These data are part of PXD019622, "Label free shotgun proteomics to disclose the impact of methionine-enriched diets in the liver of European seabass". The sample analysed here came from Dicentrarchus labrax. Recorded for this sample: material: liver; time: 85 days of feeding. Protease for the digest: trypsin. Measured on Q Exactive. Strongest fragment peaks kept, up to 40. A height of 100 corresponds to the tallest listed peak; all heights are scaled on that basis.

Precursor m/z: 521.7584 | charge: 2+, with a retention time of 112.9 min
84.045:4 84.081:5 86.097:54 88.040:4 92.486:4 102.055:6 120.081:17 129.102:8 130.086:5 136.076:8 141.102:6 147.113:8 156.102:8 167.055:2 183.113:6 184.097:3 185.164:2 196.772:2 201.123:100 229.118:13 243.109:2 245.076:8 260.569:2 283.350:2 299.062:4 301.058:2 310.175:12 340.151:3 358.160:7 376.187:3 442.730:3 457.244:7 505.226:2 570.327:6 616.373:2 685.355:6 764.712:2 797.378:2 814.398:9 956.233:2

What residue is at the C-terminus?
Lysine, written K.

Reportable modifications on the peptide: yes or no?
None.

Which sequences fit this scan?
DIEDLFYK
Match probability: 0.99

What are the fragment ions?
immonium E-H2O	84.045
immonium K-NH3	84.081
immonium L/I	86.097
a1	88.040
immonium E	102.055
immonium F	120.081
y1-H2O	129.102
y1-NH3	130.086
immonium Y	136.076
y1	147.113
a2	201.123
b2	229.118
int. ED	245.076
y2	310.175
b3-H2O	340.151
b3	358.160
int. DLF	376.187
y3	457.244
int. EDLF	505.226
y4	570.327
y5	685.355
y6-NH3	797.378
y6	814.398